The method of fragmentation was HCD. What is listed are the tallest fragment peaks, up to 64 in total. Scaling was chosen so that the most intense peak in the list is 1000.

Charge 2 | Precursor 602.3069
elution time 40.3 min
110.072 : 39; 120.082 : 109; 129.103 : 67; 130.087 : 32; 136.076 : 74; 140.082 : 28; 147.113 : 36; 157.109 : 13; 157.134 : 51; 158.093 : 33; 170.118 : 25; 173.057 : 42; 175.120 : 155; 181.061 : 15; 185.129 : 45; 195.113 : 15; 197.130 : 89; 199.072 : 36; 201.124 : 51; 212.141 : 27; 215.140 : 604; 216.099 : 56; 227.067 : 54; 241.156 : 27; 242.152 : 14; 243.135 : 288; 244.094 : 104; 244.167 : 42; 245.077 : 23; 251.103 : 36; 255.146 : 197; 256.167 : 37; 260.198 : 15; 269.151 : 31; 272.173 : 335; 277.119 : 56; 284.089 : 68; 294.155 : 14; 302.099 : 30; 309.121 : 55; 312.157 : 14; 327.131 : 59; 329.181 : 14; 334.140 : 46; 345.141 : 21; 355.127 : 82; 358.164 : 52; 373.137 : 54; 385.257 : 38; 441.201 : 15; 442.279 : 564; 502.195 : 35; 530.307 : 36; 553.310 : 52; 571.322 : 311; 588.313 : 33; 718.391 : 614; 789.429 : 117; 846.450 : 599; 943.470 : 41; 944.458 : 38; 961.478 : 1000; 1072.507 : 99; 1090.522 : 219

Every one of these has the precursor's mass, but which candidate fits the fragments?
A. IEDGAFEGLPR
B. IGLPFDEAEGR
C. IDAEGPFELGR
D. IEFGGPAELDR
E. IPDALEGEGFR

(A)
How many b and y ions does each candidate match? 12 for A, 2 for B, 3 for C, 4 for D and 2 for E.

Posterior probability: 0.99
Peaks accounted for: 120.08: immonium F | 157.11: y1-H2O | 158.09: y1-NH3 | 173.06: int(DG) | 175.12: y1 | 215.14: a2 | 227.07: int(ED-H2O) | 243.14: b2 | 244.09: int(DGA) | 245.08: int(ED) | 255.15: y2-NH3 | 272.17: y2 | 277.12: int(FE) | 284.09: int(EDG-H2O) | 302.10: int(EDG) | 334.14: int(FEG) | 358.16: b3 | 373.14: int(EDGA) | 385.26: y3 | 442.28: y4 | 553.31: y5-H2O | 571.32: y5 | 718.39: y6 | 789.43: y7 | 846.45: y8 | 943.47: y9-H2O | 944.46: y9-NH3 | 961.48: y9 | 1072.51: y10-H2O | 1090.52: y10